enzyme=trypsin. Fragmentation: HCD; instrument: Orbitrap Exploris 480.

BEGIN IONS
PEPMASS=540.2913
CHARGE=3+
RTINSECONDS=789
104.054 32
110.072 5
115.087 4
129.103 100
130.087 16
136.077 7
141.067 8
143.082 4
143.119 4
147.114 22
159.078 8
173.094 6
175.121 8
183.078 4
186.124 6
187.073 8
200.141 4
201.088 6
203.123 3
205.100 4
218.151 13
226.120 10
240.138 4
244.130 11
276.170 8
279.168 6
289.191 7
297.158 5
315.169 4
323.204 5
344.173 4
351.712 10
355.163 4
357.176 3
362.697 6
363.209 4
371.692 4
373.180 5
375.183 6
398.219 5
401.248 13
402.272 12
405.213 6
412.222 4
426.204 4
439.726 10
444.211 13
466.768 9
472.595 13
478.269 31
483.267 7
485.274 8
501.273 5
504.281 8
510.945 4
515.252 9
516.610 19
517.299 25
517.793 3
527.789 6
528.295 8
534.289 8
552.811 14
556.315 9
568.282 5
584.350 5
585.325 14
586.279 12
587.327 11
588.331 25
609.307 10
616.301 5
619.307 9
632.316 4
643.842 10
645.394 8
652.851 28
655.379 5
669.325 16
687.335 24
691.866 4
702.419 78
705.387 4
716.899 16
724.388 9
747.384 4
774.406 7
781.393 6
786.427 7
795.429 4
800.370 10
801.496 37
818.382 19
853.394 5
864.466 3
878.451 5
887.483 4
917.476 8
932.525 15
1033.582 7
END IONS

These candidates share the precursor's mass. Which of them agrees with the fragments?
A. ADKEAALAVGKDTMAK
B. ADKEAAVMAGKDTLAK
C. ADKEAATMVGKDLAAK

Candidate C. Series b and y, matched ions: 15 for A, 14 for B and 28 for C.

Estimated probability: 0.99
Annotated peaks: 129.103 y1-H2O, 702.419 y7, 801.496 y8, 104.054 imm(M), 478.269 y14+++, 652.851 y13++, 517.299 y5, 588.331 y12++, 687.335 b7, 147.114 y1, 516.610 y15+++, 818.382 b8, 669.325 b7-H2O, 130.087 y1-NH3, 716.899 y14++, 932.525 y9, 552.811 y11++, 401.248 y8++, 218.151 y2, 444.211 b4, 402.272 y4, 586.279 b6, 244.130 internal DK, 609.307 b12++, 643.842 y13-H2O++, 351.712 y7++, 800.370 b8-H2O, 466.768 y9++, 515.252 b5, 187.073 b2, 534.289 prec-H2O+++, 159.078 a2, 645.394 y6, 1033.582 y10, 289.191 y3, 774.406 y15++, 186.124 internal GK, 201.088 internal EA, 173.094 internal AT, 297.158 b3-H2O, 323.204 y6++, 568.282 b6-H2O, 200.141 y2-H2O, 426.204 b4-H2O, 183.078 internal EA-H2O, 115.087 internal AA-CO, 344.173 b7++, 315.169 b3, 143.082 internal AA
Apparently also in the isolation window: SMRPLPEKYHGLKDVETR [z=4] - 175.121 y1, 276.170 y2, 375.183 b3, 405.213 y3, 504.281 y4, 585.325 b5, 619.307 y5